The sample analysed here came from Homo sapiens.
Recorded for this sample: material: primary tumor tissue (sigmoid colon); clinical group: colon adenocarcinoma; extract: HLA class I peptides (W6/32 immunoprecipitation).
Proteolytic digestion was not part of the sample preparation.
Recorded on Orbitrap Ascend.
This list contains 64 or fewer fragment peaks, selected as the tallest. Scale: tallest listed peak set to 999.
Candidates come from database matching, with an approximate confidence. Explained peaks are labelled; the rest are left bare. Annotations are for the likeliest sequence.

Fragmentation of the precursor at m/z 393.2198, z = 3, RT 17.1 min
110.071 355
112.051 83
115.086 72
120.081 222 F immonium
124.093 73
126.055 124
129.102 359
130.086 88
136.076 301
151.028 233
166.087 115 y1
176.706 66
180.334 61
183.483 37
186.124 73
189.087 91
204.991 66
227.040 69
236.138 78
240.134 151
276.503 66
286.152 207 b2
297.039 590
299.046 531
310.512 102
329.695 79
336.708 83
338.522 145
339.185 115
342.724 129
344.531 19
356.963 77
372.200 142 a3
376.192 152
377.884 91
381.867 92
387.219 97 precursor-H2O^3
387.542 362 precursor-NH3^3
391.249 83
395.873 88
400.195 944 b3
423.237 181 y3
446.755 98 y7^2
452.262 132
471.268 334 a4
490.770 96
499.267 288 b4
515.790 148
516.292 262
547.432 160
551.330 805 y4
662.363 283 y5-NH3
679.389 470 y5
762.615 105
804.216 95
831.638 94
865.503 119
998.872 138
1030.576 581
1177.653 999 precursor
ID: RENVQKRTF
Certainty: 0.99
Mods: none; Precursor mass error: +1.0 ppm; Explained intensity: 45%; Residues whose order the peaks leave open: R1-E2, R7-T8